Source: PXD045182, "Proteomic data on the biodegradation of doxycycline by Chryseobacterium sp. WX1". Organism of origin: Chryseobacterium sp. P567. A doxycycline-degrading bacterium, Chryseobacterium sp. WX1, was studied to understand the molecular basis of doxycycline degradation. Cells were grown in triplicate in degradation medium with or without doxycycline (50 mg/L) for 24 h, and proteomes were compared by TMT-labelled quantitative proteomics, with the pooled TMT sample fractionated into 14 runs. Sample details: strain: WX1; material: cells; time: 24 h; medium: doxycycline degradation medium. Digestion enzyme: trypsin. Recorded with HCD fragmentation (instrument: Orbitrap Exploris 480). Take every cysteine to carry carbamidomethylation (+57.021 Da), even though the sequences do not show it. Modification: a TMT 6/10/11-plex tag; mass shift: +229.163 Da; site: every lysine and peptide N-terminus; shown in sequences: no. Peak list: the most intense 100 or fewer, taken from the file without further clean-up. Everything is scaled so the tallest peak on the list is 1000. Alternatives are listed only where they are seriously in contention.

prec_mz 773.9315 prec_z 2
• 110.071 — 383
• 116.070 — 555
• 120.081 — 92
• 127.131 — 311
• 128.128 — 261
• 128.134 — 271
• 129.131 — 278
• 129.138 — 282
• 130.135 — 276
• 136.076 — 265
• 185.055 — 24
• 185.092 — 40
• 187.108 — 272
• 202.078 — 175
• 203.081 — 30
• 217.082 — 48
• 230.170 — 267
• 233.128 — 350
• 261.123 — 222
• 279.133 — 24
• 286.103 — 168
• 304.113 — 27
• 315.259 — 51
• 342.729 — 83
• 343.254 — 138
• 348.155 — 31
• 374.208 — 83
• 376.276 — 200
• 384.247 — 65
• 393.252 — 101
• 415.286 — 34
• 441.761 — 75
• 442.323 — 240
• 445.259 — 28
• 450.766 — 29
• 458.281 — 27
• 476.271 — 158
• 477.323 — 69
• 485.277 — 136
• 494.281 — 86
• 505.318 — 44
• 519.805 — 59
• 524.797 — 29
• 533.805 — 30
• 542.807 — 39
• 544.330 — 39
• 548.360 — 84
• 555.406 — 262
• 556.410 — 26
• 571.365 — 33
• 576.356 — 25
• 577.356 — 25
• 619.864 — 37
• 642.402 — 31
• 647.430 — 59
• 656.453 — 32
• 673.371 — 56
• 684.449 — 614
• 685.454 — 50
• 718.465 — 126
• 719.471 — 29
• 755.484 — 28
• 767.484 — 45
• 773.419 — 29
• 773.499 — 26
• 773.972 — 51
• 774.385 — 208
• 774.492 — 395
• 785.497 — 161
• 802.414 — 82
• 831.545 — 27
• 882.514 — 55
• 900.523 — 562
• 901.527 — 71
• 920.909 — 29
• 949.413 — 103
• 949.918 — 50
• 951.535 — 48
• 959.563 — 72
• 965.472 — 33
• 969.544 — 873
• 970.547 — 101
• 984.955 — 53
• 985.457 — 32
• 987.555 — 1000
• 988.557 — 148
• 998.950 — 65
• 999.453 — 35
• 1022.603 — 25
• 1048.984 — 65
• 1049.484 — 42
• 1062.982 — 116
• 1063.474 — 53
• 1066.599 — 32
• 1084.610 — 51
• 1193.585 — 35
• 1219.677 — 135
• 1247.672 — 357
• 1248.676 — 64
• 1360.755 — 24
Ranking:
1. IVLETDSPYLAP - confident
Molecular formula: C69[13C]4H116N13[15N]O22
Error: -0.6 ppm
Backbone bonds with an ion: 11 of 11
Termini: one end was not made by the enzyme
Residues the ladder does not order: none
Fragment ions:
ion	m/z
y1	116.07
reporter	127.13
reporter	128.13
reporter	128.13
reporter	129.13
reporter	129.14
reporter	130.14
immonium Y	136.08
internal-SP	185.09
y2	187.11
internal-TD	217.08
tag ion	230.17
internal-PY-CO	233.13
internal-PY	261.12
internal-TDS-H2O	286.10
internal-TDS	304.11
a1	315.26
b1	343.25
internal-SPY	348.16
internal-PYL	374.21
b2	442.32
b3	555.41
b3 13C	556.41
a4	656.45
b4	684.45
b4 13C	685.45
b5-H2O	767.48
b5	785.50
b6-H2O	882.51
b6	900.52
b6 13C	901.53
a7	959.56
b7-H2O	969.54
b7-H2O 13C	970.55
b7	987.56
b7 13C	988.56
b8-H2O	1066.60
b8	1084.61
a9	1219.68
b9	1247.67
b9 13C	1248.68
b10	1360.76